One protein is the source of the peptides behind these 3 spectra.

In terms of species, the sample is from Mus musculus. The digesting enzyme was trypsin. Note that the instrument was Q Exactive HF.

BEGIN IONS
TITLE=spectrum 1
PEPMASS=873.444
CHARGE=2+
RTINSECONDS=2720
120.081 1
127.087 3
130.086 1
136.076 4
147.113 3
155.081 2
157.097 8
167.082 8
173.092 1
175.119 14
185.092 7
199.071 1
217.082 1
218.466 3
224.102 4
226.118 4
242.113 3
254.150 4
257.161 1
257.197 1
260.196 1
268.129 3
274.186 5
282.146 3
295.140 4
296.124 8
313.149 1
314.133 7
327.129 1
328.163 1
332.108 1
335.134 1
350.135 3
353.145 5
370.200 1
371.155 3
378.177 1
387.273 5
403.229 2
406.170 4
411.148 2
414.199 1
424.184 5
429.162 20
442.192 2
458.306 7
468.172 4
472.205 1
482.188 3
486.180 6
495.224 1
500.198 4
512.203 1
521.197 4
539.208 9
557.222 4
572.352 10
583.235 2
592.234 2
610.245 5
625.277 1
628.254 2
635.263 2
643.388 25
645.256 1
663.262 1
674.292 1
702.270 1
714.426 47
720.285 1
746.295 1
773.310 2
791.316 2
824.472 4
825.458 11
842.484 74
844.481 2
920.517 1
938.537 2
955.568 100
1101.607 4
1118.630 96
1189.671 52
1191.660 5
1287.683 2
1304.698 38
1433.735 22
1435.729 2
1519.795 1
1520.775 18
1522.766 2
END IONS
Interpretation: AGPSEDAYLQAANALVR
Estimated confidence: 99%
Annotation:
mz,ion
955.568,y9
1118.630,y10
842.484,y8
1189.671,y11
714.426,y7
1304.698,y12
643.388,y6
1433.735,y13
429.162,int. PSED
1520.775,y14
175.119,y1
825.458,y8-NH3
572.352,y5
539.208,b6-H2O
157.097,int. PS-CO
296.124,int. PSE-H2O
167.082,int. PS-H2O
185.092,int. PS
458.306,y4
314.133,int. PSE
274.186,y2
424.184,b5-H2O
387.273,y3
610.245,b7-H2O
226.118,b3
500.198,int. PSEDA
224.102,int. GPS-H2O
295.140,b4-H2O
1101.607,y10-NH3
136.076,imm Y
557.222,b6
371.155,int. GPSE
127.087,int. GP-CO
350.135,int. DAY
242.113,int. GPS
773.310,b8-H2O
938.537,y9-NH3
1287.683,y12-NH3
791.316,b8
442.192,b5
628.254,b7
155.081,int. GP
663.262,int. PSEDAY
332.108,int. SED
313.149,b4
414.199,a5
217.082,int. SE
328.163,int. AANA
257.161,y2-NH3
199.071,int. SE-H2O

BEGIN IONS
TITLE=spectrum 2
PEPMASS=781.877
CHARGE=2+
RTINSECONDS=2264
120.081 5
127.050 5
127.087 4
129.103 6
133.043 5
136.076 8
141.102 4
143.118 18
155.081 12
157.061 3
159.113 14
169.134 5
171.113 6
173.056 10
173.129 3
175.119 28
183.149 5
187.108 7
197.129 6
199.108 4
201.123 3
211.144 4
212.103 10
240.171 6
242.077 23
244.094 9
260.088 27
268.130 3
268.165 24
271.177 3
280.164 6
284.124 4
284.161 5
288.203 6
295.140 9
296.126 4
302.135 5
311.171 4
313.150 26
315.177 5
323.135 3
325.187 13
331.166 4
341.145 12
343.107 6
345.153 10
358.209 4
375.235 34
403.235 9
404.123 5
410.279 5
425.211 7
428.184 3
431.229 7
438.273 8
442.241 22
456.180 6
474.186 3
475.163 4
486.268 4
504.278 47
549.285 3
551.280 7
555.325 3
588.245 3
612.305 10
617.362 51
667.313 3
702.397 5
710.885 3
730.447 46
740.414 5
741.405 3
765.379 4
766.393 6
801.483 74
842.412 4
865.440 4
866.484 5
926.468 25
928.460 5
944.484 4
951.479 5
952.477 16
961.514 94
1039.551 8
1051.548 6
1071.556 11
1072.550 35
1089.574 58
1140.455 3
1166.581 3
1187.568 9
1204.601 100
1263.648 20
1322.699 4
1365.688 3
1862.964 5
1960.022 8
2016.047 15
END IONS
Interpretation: GDSVDQC[Carbamidomethyl]ALIQ[Deamidated]SIR
Estimated confidence: 99%
Annotation:
mz,ion
1204.601,y10
961.514,y8
801.483,y7
1089.574,y9
617.362,y5
504.278,y4
730.447,y6
1072.550,y9-NH3
375.235,y3
175.119,y1
260.088,b3
242.077,b3-H2O
159.113,int. SV-CO
341.145,b4-H2O
1071.556,y9-H2O
173.056,b2
1187.568,y10-NH3
244.094,int. DQ
187.108,int. SV
288.203,y2
302.135,int. DSV
404.123,int. DQC[Carbamidomethyl]
133.043,imm C(cam)
284.124,int. DSV-H2O
486.268,y4-H2O
475.163,int. DQC[Carbamidomethyl]A
944.484,y8-NH3
358.209,y3-NH3
201.123,int. SI
271.177,y2-NH3
173.129,int. SI-CO
474.186,b5

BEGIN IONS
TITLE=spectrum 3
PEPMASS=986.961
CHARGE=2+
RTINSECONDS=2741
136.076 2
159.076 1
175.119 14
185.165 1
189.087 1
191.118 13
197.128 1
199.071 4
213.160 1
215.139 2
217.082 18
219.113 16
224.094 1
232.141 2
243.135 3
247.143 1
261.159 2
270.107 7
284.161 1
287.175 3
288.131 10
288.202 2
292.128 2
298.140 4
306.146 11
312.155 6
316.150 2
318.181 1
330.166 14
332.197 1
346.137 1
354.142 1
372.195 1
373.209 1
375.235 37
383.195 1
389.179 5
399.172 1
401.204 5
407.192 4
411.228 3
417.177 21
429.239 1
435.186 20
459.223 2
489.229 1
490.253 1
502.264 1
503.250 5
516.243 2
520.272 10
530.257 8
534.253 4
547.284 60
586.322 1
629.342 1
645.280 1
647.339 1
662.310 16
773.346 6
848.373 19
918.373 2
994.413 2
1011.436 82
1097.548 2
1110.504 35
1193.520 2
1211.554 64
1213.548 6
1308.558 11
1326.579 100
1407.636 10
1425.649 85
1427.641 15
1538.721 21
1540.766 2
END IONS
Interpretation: FASEIVDTVYE[Carbamidomethyl]DGDSIR
Estimated confidence: 90%
Annotation:
mz,ion
1326.579,y11
1425.649,y12
1011.436,y8
1211.554,y10
547.284,y5
375.235,y3
1110.504,y9
1538.721,y13
417.177,b4-H2O
435.186,b4
848.373,y7
217.082,int. SE
219.113,b2
662.310,y6
175.119,y1
330.166,int. SEI
191.118,a2
306.146,b3
1308.558,y11-H2O
288.131,b3-H2O
1407.636,y12-H2O
530.257,b5-H2O
312.155,int. SEI-H2O
401.204,int. ASEI
199.071,int. SE-H2O
407.192,a4
298.140,int. VDT-H2O
243.135,int. EI
288.202,y2
316.150,int. VDT
994.413,y8-NH3
136.076,imm Y
215.139,int. EI-CO
645.280,y6-NH3
647.339,b6
159.076,int. AS
185.165,int. IV-CO
189.087,int. SE-CO
213.160,int. IV

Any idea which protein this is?
Collagen alpha-3(VI) chain (Col6a3, E9PWQ3).